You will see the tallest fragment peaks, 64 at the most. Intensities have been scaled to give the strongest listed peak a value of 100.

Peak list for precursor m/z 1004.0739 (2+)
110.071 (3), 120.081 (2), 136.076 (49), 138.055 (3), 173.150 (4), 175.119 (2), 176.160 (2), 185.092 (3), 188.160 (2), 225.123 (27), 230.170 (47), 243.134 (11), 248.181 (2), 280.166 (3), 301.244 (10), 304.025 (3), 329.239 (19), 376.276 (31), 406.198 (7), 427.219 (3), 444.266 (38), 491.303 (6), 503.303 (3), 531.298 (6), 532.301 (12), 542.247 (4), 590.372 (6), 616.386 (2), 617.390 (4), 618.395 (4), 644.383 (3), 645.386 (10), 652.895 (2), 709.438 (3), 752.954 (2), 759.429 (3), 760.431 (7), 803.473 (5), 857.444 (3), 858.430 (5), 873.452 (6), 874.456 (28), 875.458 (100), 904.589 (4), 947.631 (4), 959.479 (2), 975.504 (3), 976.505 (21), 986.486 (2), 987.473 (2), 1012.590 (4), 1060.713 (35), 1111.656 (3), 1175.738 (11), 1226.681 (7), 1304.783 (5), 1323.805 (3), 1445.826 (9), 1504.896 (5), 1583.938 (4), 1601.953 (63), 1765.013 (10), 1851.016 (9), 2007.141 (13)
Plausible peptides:
- [Acetyl]-SLYPSLEDLK[TMT6plex]VDK[TMT6plex] (99%)
Modifications: acetylation on the N-terminus, a TMT 6/10/11-plex tag on K10 and a TMT 6/10/11-plex tag on K13
Matched intensity: 49%
Cleavages seen: 11 of 12
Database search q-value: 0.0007
Taxon: Homo sapiens
Order taken from the database: S1-L2
Peak identities:
136.076 → immonium Y
225.123 → b2-H2O+
230.170 → whole tag
243.134 → b2+
376.276 → y1+
406.198 → b3+
427.219 → int PSLE
491.303 → y2+
542.247 → int PSLED
590.372 → y3+
644.383 → y7-NH3++
652.895 → y7++
709.438 → y8++
752.954 → y9++
947.631 → y4+
1060.713 → y5+
1175.738 → y6+
1304.783 → y7+
1504.896 → y9+
1583.938 → y10-H2O+
1601.953 → y10+
1765.013 → y11+
2007.141 → parent+

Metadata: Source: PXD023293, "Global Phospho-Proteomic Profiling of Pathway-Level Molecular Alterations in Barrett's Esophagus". Taxon: Homo sapiens. Experimental condition: material: esophageal biopsy; multiplexed: Barrett's esophagus, paired adjacent normal and non-Barrett's control biopsies. Protease: trypsin. Instrument | Q Exactive HF-X. Multiply charged fragments may be listed at their singly charged m/z, since the data were charge-deconvoluted.